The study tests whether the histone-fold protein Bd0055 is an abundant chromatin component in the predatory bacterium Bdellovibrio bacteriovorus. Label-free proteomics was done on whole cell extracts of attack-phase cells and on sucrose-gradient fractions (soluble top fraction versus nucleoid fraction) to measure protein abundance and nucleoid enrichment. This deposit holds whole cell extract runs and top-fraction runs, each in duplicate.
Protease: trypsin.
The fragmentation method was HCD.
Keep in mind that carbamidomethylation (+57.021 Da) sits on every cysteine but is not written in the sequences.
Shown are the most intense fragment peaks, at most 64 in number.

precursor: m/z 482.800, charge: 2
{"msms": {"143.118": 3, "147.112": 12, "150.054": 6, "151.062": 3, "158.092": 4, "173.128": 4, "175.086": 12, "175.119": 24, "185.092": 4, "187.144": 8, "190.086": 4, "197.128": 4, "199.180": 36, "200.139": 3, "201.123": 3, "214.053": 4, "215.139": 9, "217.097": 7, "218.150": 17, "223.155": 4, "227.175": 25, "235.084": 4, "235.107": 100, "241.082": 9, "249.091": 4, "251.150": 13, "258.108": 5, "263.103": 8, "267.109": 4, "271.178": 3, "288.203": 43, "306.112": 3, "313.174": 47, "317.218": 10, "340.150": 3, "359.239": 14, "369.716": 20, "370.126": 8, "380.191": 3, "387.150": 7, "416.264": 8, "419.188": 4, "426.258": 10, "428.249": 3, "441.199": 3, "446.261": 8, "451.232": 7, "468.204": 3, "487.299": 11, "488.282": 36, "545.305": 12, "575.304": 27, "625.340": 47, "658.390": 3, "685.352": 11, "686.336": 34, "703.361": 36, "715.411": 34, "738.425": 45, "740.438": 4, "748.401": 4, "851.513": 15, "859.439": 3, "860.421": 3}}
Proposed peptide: ILLHEALR - 95%
Mods: none; Calculated monoisotopic mass: 963.5866 Da; Matched intensity: 46%; Neutral mass: 963.585 Da; Stretches of unproven order: none
Interpreted peaks:
| m/z | ion |
|---|---|
| 313.174 | y5²⁺ |
| 625.340 | y5 |
| 738.425 | y6 |
| 288.203 | y2 |
| 199.180 | a2 |
| 488.282 | y4 |
| 227.175 | b2 |
| 175.119 | y1 |
| 369.716 | y6²⁺ |
| 851.513 | y7 |
| 359.239 | y3 |
| 251.150 | internal LH |
| 426.258 | y7²⁺ |
| 451.232 | internal LHEA |
| 267.109 | internal HE |
| 223.155 | internal LH-CO |
| 158.092 | y1-NH3 |
| 380.191 | internal LHE |
| 271.178 | y2-NH3 |
Probable second peptide in the scan: DFQEEVAK (2+), giving y1 147.112, y2 218.150, b2 263.103, y3 317.218, y4 446.261, y5 575.304, y6 703.361